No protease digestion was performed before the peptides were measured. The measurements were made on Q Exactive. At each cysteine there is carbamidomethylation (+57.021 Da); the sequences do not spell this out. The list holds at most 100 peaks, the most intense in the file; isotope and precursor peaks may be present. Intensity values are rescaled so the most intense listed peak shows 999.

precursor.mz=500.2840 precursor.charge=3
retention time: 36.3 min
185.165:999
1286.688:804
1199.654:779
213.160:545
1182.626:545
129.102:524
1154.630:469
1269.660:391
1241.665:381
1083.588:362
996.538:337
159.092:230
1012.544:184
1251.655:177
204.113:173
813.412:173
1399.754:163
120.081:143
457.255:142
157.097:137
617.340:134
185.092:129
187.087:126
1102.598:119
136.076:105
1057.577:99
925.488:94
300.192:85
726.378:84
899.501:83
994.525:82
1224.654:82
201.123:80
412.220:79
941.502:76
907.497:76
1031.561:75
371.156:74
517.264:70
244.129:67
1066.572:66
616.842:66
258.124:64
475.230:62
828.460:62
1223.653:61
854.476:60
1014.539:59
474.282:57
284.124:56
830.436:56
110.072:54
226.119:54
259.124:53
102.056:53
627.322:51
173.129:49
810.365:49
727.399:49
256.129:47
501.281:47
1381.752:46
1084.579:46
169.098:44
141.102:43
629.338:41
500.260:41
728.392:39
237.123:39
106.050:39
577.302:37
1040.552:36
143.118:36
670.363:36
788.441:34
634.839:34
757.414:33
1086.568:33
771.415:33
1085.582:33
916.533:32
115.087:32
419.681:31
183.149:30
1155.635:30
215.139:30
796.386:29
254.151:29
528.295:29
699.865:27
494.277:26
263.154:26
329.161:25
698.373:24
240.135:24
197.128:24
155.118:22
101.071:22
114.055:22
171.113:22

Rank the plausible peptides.
VLSPADKTNVKAAW-(amid) [99%]

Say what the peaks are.
141.10: int PA-CO, 157.10: int SP-CO, 159.09: imm W, 169.10: int PA, 173.13: int LS-CO, 185.09: int SP, 185.17: a2, 201.12: int LS, 204.11: y1, 213.16: b2, 244.13: int DK, 256.13: int SPA, 284.12: int PAD, 300.19: b3, 371.16: int SPAD, 412.22: int PADK, 457.26: y4-NH3, 474.28: y4, 494.28: parent-H2O+++, 634.84: y12-H2O++, 670.36: y6-NH3, 771.42: y7-NH3, 788.44: y7, 899.50: y8-NH3, 916.53: y8, 1014.54: y9-NH3, 1031.56: y9, 1102.60: y10, 1182.63: y11-NH3, 1199.65: y11, 1269.66: y12-NH3, 1286.69: y12, 1381.75: y13-H2O